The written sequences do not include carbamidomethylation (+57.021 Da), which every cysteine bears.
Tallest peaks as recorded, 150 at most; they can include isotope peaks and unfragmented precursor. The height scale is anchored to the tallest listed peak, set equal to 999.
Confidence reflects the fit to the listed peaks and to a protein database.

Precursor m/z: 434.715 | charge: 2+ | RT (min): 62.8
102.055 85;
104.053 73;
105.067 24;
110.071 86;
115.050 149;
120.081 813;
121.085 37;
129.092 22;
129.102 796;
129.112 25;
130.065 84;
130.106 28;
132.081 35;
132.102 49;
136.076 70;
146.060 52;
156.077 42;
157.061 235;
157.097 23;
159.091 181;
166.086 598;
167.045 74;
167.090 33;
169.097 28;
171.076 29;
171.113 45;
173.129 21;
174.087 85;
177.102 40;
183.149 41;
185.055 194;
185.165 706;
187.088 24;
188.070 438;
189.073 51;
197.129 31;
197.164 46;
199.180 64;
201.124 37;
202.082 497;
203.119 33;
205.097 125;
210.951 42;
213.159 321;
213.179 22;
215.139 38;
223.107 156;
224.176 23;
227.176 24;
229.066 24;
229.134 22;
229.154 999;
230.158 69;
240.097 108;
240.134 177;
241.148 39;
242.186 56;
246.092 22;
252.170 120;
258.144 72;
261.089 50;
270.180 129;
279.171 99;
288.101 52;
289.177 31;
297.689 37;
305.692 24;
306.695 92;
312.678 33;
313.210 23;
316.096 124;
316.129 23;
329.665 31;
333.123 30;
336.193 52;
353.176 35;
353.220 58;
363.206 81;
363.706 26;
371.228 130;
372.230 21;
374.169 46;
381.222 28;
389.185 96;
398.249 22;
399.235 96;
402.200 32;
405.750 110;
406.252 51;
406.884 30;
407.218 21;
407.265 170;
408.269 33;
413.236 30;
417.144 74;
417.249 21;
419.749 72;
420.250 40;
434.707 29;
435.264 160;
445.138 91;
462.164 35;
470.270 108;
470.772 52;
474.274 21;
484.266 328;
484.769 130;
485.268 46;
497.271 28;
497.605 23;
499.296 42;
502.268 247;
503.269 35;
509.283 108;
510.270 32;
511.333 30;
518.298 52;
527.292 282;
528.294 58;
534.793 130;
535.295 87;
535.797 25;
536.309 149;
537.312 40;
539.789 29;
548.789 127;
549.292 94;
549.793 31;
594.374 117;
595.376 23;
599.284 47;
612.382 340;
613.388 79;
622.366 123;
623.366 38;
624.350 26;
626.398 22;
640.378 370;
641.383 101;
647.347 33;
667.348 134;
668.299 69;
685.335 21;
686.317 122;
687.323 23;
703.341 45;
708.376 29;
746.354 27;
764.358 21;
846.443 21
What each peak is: y1 +F = 166.086 | y2 +L = 279.171 | y3 +K = 407.265 | y4 +E = 536.309 | y5 +M = 667.348 | b2 +SN = 202.082 | b3 +M = 333.123 | b4 +E = 462.164 | b6 +KL = 703.341 | y4-H2O = 518.298 | y6-NH3 = 764.358 | b2-NH3 = 185.055 | b3-NH3 = 316.096 | b4-NH3 = 445.138 | b6-H2O = 685.335 | b6-NH3 = 686.317 | a2 = 174.087 | EKL-H2O internal = 353.220 | EKL internal = 371.228 | MEK internal = 389.185 | MEKL internal = 502.268 | imm E = 102.055 | imm M = 104.053 | imm F = 120.081 | imm F 13C = 121.085 | y1 13C = 167.090 | EKL internal 13C = 372.230 | y3 13C = 408.269 | MEKL internal 13C = 503.269 | y4 13C = 537.312 | b6-NH3 13C = 687.323
Proposed sequence: SNMEKLF
Posterior probability: 99%
Formula: C38H61N9O12S; Theoretical neutral mass: 867.4160 Da; Matched intensity: 28%; Bond coverage: 5 of 6; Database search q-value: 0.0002; Protein's organism: Homo sapiens; Neutral mass: 867.415 Da; Residues the ladder does not order: S1-N2

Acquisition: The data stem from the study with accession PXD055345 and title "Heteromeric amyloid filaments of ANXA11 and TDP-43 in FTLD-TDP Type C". Sample from Homo sapiens. Conditions of this sample: material: prefrontal cortex, sarkosyl-insoluble filament extract; clinical group: FTLD-TDP type C; extract: sarkosyl-insoluble, chymotrypsin digest; fraction: 2. Protein digestion was performed with chymotrypsin. Note that the data were acquired on Q Exactive Plus with HCD fragmentation.